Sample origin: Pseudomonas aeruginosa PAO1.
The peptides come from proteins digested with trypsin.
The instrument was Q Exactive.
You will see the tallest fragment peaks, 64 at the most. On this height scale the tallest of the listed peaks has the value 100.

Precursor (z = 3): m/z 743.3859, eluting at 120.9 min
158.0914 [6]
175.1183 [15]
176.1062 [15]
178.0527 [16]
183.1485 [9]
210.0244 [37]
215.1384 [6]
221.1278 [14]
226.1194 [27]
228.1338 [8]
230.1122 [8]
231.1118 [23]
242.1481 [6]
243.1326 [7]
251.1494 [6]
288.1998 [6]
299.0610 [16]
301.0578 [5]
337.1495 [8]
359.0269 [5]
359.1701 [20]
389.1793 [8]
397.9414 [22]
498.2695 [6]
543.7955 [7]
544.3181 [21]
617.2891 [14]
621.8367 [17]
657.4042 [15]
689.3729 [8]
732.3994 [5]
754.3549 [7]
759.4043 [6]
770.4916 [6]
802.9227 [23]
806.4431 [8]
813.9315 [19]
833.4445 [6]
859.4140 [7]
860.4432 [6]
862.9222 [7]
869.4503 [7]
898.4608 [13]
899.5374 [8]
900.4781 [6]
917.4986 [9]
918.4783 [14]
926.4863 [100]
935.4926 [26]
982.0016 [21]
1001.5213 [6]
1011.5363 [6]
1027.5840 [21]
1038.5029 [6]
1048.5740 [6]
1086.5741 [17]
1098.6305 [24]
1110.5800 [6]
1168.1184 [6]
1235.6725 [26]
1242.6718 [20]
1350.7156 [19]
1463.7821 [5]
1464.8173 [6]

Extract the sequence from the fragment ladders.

The precursor ion at m/z 743.3859 carries charge 3+, so its neutral mass is 2227.136 Da.

Reading the y ions from the C-terminus, with water plus a proton (19.018) as the start:
y1 175.1183: +156.1005 = R
y2 288.1998: +113.0815 = L/I
y4 544.3181: +256.1183 = perhaps Q + Q
y5 657.4042: +113.0861 = L/I
y6 770.4916: +113.0874 = L/I
y7 899.5374: +129.0458 = E
y8 1027.5840: +128.0466 = Q
y9 1098.6305: +71.0465 = A
y10 1235.6725: +137.0420 = H
y11 1350.7156: +115.0431 = D
y12 1463.7821: +113.0665 = L/I
Last y -> MH+ (whole peptide): 764.36 = a gap that this step does not resolve

Combined: [764.36 Da]LDHAQELL[256.1183 Da]LR. These steps give only the mass of each gap. L stands for leucine or isoleucine, which have the same mass.

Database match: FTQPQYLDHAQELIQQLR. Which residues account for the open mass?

764.36 Da is FTQPQY, whose residues add up to 764.349.
256.1183 Da is QQ, whose residues add up to 256.117.
Whole peptide: calculated 2227.139 Da, measured 2227.136.

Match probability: 99%
Matched peaks: 158.0914 -> y1-NH3; 175.1183 -> y1; 215.1384 -> int. EL-CO; 221.1278 -> a2; 226.1194 -> int. QP; 230.1122 -> int. TQ; 231.1118 -> b2-H2O; 242.1481 -> int. IQ; 243.1326 -> int. EL; 288.1998 -> y2; 359.1701 -> b3-H2O; 389.1793 -> int. PQY; 544.3181 -> y4; 617.2891 -> int. PQYLD; 657.4042 -> y5; 732.3994 -> y12++; 770.4916 -> y6; 813.9315 -> y13++; 860.4432 -> b7-H2O; 869.4503 -> y14-NH3++; 899.5374 -> y7; 917.4986 -> y15-H2O++; 926.4863 -> y15++; 982.0016 -> y16-NH3++; 1027.5840 -> y8; 1098.6305 -> y9; 1235.6725 -> y10; 1350.7156 -> y11; 1463.7821 -> y12